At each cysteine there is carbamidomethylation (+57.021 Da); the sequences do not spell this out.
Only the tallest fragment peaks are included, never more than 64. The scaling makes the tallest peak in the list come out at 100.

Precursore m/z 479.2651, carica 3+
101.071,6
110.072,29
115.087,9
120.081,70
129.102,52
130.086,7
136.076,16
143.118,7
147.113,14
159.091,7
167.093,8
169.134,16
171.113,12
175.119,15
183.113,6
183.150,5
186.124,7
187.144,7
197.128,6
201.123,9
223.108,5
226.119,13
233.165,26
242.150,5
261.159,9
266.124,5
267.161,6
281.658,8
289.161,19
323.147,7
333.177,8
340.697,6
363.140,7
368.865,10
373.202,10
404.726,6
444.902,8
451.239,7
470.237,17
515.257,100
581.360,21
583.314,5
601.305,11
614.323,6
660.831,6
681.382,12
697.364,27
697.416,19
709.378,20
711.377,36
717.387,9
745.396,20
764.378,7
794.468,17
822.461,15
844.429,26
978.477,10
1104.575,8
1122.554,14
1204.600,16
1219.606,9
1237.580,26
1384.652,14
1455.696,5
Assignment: AKHQFLPVPENR (90%)
Precursor error: +0.2 ppm
Cleavages seen: 5 of 11
Source protein: Glycolipid transfer protein domain-containing protein (NEMVEDRAFT_v1g166581, A7S549)
Observed mass: 1434.773 Da
Peak assignments: 175.119 (y1) | 289.161 (y2) | 515.257 (y4) | 614.323 (y5) | 711.377 (y6) | 822.461 (b7) | 183.113 (b2-17) | 794.468 (a7) | 101.071 (Imm-Q) | 110.072 (Imm-H) | 120.081 (Imm-F)

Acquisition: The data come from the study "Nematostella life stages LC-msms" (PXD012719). The origin of the sample is Nematostella vectensis. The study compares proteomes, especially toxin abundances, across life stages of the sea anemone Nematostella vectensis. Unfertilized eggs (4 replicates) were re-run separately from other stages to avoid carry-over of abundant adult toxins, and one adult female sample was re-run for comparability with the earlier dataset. The peptides result from digestion with trypsin. Instrument used: Q Exactive. Note that fragments of known charge are reported as if singly charged.